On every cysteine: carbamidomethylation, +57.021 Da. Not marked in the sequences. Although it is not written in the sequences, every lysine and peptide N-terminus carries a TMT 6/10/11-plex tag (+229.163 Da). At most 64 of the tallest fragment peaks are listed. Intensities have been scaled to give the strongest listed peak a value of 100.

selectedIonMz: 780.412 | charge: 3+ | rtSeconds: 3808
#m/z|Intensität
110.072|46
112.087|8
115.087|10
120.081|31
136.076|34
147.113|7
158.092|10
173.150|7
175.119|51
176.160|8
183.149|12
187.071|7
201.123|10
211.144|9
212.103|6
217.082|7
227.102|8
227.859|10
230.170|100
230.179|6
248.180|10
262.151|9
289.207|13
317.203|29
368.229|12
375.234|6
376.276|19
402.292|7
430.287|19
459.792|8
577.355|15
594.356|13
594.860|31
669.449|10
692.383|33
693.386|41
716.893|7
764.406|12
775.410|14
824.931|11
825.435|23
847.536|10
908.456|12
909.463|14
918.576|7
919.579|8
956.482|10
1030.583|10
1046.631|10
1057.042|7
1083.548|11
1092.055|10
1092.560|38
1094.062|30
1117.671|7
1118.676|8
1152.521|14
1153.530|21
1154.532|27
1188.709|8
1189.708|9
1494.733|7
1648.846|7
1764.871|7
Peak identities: 175.119 -> y1, 262.151 -> y2, 375.234 -> y3, 594.356 -> y9++, 317.203 -> b1, 430.287 -> b2, 577.355 -> b3, 692.383 -> b4, 908.456 -> b6, 1152.521 -> b8, 158.092 -> y1-NH3, 289.207 -> a1, 402.292 -> a2, 112.087 -> immonium R-NH3, 120.081 -> immonium F, 230.170 -> intact tag
First choice: SLFDSEEDAAQANKLSR (0.99)
PTMs: only the fixed ones
Molecular formula: C94[13C]8H165N25[15N]2O35
Monoisotopic mass: 2338.2170 Da
Share of listed intensity explained: 36%
Bonds covered: 9 of 16
Precursor neutral mass: 2338.214 Da

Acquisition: Species: Drosophila melanogaster. Conditions of this sample: extract: iPOND streptavidin pull-down of EdU-labelled nascent chromatin; multiplexed conditions: EdU pulse and thymidine chase replicates. Digest: trypsin. Ion dissociation was performed by HCD.